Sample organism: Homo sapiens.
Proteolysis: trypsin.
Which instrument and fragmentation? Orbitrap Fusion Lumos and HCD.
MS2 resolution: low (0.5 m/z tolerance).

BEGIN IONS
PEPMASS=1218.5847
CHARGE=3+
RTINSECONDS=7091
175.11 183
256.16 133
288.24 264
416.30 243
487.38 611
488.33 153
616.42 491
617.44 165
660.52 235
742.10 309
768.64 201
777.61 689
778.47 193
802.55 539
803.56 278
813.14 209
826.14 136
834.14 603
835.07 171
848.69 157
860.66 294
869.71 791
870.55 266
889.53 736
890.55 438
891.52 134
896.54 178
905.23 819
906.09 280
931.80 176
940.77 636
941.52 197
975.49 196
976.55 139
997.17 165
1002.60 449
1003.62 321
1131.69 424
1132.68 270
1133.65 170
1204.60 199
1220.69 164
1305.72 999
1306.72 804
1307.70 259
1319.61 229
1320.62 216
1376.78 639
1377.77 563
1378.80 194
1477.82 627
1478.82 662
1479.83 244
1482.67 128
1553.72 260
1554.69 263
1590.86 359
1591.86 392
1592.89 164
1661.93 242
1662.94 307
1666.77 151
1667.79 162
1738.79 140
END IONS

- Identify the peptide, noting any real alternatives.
  SSEEEHEFSAADYALAAALALTASSELSWEAQLR
Probability correct: 0.99

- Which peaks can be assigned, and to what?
  b2 or y1 = 175.11; y2 = 288.24; y3 = 416.30; y4 = 487.38; y5 = 616.42; y5 iso1 = 617.44; b12²⁺ = 660.52; b13²⁺ = 742.10; b14²⁺ = 777.61; y6 = 802.55; y6 iso1 = 803.56; b15²⁺ = 834.14; b16²⁺ = 869.71; y7 = 889.53; y7 iso1 = 890.55; b17²⁺ = 905.23; b18²⁺ = 940.77; b8 = 975.49; b8 iso1 = 976.55; b19²⁺ = 997.17; y8 = 1002.60; y8 iso1 = 1003.62; y9 = 1131.69; y9 iso1 = 1132.68; b11 = 1204.60; y11 = 1305.72; y11 iso1 = 1306.72; b12 = 1319.61; b12 iso1 = 1320.62; y12 = 1376.78; y12 iso1 = 1377.77; y13 = 1477.82; b13 = 1482.67; b14 = 1553.72; b14 iso1 = 1554.69; y14 = 1590.86; y14 iso1 = 1591.86; y15 = 1661.93; y15 iso1 = 1662.94; b15 = 1666.77; b15 iso1 = 1667.79

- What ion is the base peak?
  m/z 1305.72 is labelled y11, which refers to the last 11 residues (SSELSWEAQLR), charge 1+.

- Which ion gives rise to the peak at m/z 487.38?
  That's y4 at m/z 487.38, in other words the last 4 residues (AQLR), charge 1+.